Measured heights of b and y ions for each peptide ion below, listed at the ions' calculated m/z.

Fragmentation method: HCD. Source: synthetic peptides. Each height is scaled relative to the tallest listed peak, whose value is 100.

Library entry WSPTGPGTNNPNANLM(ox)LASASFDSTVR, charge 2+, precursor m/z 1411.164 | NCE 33
175.119 <46> = y1
462.267 <100> = y4
577.294 <35> = y5
724.362 <18> = y6
811.394 <57> = y7
882.432 <50> = y8
969.464 <87> = y9
1040.501 <83> = y10
1153.585 <61> = y11
1809.880 <30> = y17

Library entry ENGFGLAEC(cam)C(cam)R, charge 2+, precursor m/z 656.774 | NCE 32
175.119 <35> = y1
244.093 <15> = b2
301.114 <18> = b3
335.150 <6> = y2
404.676 <1> = y6++
433.186 <1> = y7++
448.183 <2> = b4
495.180 <27> = y3
506.721 <3> = y8++
624.223 <46> = y4
689.325 <1> = b7
695.260 <100> = y5
808.344 <28> = y6
865.365 <89> = y7
1012.434 <10> = y8
1069.455 <22> = y9

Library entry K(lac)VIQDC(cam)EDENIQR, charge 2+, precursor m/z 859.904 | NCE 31
175.119 <100> = y1
300.192 <58> = b2
303.178 <6> = y2
413.276 <15> = b3
416.262 <1> = y3
530.305 <4> = y4
541.334 <1> = b4
653.770 <1> = y10++
656.361 <2> = b5
659.347 <13> = y5
708.819 <1> = b11++
772.849 <6> = b12++
774.374 <5> = y6
903.417 <2> = y7
1178.474 <1> = y9

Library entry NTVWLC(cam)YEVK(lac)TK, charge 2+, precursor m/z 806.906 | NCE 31
147.113 <74> = y1
216.098 <78> = b2
248.160 <24> = y2
315.166 <100> = b3
420.229 <10> = y6++
448.277 <27> = y3
501.246 <36> = b4
547.345 <39> = y4
556.786 <1> = y8++
614.330 <5> = b5
649.826 <2> = y9++
733.853 <3> = b11++
774.360 <10> = b6
839.451 <54> = y6
1112.566 <4> = y8
1165.535 <3> = b9

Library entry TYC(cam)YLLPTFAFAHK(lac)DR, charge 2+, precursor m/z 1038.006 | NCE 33
175.119 <5> = y1
265.118 <7> = b2
290.146 <2> = y2
627.321 <5> = y4
631.320 <2> = y10++
687.862 <2> = y11++
698.358 <3> = y5
845.426 <5> = y6
916.464 <4> = y7
1063.532 <5> = y8
1164.580 <7> = y9
1261.632 <100> = y10
1374.716 <24> = y11
1487.801 <7> = y12
1650.864 <3> = y13

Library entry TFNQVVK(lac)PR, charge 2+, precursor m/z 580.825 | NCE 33
175.119 <12> = y1
249.123 <21> = b2
272.172 <30> = y2
286.182 <1> = y4++
363.166 <8> = b3
472.288 <35> = y3
491.225 <8> = b4
571.356 <100> = y4
590.293 <5> = b5
670.425 <66> = y5
689.362 <1> = b6
798.483 <34> = y6
889.478 <1> = b7
912.526 <73> = y7
1059.595 <1> = y8

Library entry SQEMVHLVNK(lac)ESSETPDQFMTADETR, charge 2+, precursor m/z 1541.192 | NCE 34
175.119 <21> = y1
216.098 <30> = b2
276.167 <38> = y2
345.140 <74> = b3
405.209 <58> = y3
476.181 <41> = b4
520.236 <13> = y4
575.249 <29> = b5
591.273 <12> = y5
692.321 <22> = y6
712.308 <100> = b6
823.361 <21> = y7
825.392 <83> = b7
924.461 <42> = b8
970.430 <19> = y8
1038.504 <20> = b9
1098.488 <62> = y9
1238.620 <16> = b10
1254.071 <20> = y21++
1303.606 <8> = y22++
1310.568 <56> = y11
1367.662 <10> = b11
1411.616 <15> = y12
1541.726 <47> = b13
1627.690 <9> = y14
1714.722 <23> = y15
1771.817 <8> = b15
1843.765 <12> = y16

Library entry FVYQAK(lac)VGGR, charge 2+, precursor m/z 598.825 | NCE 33
175.119 <17> = y1
232.140 <4> = y2
247.144 <29> = b2
289.162 <25> = y3
388.230 <20> = y4
410.207 <3> = b3
475.756 <5> = y8++
588.346 <27> = y5
659.383 <66> = y6
787.442 <48> = y7
950.505 <100> = y8
1049.574 <3> = y9

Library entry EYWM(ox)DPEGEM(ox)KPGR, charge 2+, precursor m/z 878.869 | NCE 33
175.119 <12> = y1
232.140 <5> = y2
293.113 <18> = b2
329.193 <72> = y3
395.697 <2> = y7++
457.288 <9> = y4
460.219 <4> = y8++
479.193 <14> = b3
508.745 <38> = y9++
566.259 <5> = y10++
604.324 <8> = y5
626.228 <4> = b4
639.776 <5> = y11++
732.816 <10> = y12++
741.255 <4> = b5
790.388 <19> = y7
814.348 <2> = y13++
919.430 <7> = y8
1016.483 <100> = y9
1131.510 <28> = y10
1278.545 <11> = y11

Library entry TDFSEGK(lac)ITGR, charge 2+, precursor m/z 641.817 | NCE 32
175.119 <19> = y1
217.082 <99> = b2
232.140 <33> = y2
333.188 <45> = y3
352.208 <1> = y6++
364.150 <22> = b3
416.730 <1> = y7++
446.272 <36> = y4
460.246 <4> = y8++
533.780 <3> = y9++
580.225 <1> = b5
591.293 <2> = y10++
637.246 <3> = b6
646.388 <17> = y5
703.410 <85> = y6
832.452 <52> = y7
837.362 <1> = b7
919.484 <100> = y8
1066.553 <35> = y9
1108.516 <3> = b10
1181.580 <7> = y10

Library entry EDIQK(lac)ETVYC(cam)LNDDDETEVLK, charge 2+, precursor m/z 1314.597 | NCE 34
147.113 <33> = y1
245.077 <98> = b2
260.197 <50> = y2
358.161 <53> = b3
359.265 <42> = y3
486.219 <57> = b4
488.308 <49> = y4
589.356 <69> = y5
686.336 <100> = b5
718.398 <59> = y6
815.378 <24> = b6
833.425 <70> = y7
916.426 <21> = b7
948.452 <52> = y8
1015.494 <17> = b8
1063.479 <47> = y9
1177.522 <98> = y10
1290.606 <67> = y11